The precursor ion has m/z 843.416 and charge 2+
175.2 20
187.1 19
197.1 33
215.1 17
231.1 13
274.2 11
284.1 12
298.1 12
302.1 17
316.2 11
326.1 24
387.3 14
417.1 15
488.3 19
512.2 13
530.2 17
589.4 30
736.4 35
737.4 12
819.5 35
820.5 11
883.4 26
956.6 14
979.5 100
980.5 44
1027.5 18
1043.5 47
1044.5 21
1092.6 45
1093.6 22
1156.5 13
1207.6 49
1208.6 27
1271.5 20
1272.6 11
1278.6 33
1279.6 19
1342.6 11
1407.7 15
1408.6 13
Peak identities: y1 (175.2); y2 (274.2); y3 (387.3); y4 (488.3); y5 (589.4); y6 (736.4); y7 (883.4); y8 (1043.5); y9 (1156.5); y10 (1271.5); y11 (1342.6); b2 (215.1); b5 (530.2); b2-H2O (197.1); b3-H2O (326.1); b5-H2O (512.2); a2 (187.1); a3 (316.2); y6 13C (737.4); y8 13C (1044.5); y10 13C (1272.6)
Suggested sequence: LTEADIC(+57.02)M(+15.99)FTTLVR
Match confidence: almost certain
Molecular formula: C72H120N18O24S2
Calculated mass: 1684.8164 Da
Explained intensity: 45%
Order not shown by the fragments: L1-T2

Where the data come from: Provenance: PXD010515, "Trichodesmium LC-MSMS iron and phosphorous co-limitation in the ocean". The specimen is from Trichodesmium erythraeum IMS101. Protease for the digest: trypsin. Instrument: Orbitrap Fusion. The fragment scans are low resolution (about ±0.5 m/z).